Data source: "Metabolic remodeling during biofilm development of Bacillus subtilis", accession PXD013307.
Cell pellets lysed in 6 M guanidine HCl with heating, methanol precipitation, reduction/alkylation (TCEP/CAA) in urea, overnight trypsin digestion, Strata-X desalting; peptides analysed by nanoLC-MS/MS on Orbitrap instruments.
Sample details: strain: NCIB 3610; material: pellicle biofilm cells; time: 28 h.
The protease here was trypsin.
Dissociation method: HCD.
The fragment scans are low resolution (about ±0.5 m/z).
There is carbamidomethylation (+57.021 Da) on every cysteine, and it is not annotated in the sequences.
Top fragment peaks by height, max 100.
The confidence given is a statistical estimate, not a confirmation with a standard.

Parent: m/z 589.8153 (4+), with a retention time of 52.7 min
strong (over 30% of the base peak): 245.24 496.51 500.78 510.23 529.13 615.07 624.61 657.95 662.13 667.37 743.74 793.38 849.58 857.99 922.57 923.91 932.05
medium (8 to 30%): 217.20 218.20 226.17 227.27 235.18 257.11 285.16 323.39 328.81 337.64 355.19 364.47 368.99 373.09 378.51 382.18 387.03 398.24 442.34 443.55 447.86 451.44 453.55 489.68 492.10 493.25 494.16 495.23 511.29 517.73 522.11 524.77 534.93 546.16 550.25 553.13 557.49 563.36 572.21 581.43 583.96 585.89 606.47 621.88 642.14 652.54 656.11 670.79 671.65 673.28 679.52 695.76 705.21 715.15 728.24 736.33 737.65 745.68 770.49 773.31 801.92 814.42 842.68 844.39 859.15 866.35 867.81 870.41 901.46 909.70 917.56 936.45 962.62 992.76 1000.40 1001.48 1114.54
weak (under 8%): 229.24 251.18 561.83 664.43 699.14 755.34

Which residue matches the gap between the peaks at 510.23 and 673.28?
The observed gap, 163.05, agrees with the residue mass of tyrosine (Y), 163.06.

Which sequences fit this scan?
1. KPFHYVEVNKDEDLFHLLI: 0.99

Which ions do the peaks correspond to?
245.24 -> y2; 870.41 -> y7; 793.38 -> y13 2+; 529.13 -> y13 3+; 842.68 -> y14 2+; 923.91 -> y15 2+; 992.76 -> y16 2+; 662.13 -> y16 3+; 226.17 -> b2; 373.09 -> b3; 510.23 -> b4; 673.28 -> b5; 901.46 -> b7; 451.44 -> b7 2+; 496.51 -> b12 3+; 857.99 -> b14 2+; 667.37 -> b16 3+; 355.19 -> b3-H2O; 493.25 -> b4-NH3; 922.57 -> b15-H2O 2+; 621.88 -> y10 2+ or b10 2+; 743.74 -> b12 2+ or y18 3+

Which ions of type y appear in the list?
y2, y7, y13, y14, y15 and y16.

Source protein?
L-threonine dehydratase biosynthetic IlvA (ilvA, P37946), residues 404 to 422.